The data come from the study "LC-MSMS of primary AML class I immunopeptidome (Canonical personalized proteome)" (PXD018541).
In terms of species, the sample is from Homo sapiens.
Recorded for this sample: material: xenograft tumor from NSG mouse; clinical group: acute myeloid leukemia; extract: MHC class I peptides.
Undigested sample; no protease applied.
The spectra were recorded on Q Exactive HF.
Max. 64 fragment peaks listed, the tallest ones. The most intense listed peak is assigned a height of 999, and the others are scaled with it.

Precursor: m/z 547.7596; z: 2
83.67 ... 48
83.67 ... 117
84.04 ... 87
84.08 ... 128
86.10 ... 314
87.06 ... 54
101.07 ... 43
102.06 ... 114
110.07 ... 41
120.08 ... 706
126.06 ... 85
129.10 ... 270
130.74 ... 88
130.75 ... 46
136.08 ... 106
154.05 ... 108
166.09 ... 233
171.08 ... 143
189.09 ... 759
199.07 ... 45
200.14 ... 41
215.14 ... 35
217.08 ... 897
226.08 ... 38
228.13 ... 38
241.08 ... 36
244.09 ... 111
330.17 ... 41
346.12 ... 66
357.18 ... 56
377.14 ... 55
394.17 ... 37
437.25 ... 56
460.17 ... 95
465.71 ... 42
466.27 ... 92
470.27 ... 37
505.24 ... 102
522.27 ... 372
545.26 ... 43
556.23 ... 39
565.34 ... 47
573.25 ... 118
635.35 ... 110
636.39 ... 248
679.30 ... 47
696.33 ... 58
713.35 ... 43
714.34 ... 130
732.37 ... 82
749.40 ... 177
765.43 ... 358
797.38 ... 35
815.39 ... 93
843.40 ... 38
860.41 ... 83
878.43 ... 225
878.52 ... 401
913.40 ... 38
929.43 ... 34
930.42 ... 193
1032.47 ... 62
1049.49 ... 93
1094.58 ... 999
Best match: SEENIKNNF 99%
Calculated monoisotopic mass: 1093.5040 Da
Error: +0.6 ppm
Matched intensity: 56%
Backbone bonds with an ion: 7 of 8
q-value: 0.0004
From protein: AP-2 complex subunit mu (AP2M1, Q96CW1)
Residues: 97-105
Taxon: Homo sapiens
Assigned peaks: 166.09 y1, 394.17 y3, 522.27 y4, 635.35 y5, 749.40 y6, 878.43 y7, 217.08 b2, 346.12 b3, 460.17 b4, 573.25 b5, 815.39 b7, 929.43 b8, 377.14 y3-NH3, 505.24 y4-NH3, 732.37 y6-NH3, 199.07 b2-H2O, 556.23 b5-NH3, 797.38 b7-H2O, 189.09 a2, 545.26 a5, 200.14 internal NI-CO, 226.08 internal EN-H2O, 228.13 internal NI, 244.09 internal EN, 357.18 internal ENI, 470.27 internal NIKN, 84.04 E-H2O immonium, 84.08 K-NH3 immonium, 86.10 L/I immonium, 87.06 N immonium, 102.06 E immonium, 120.08 F immonium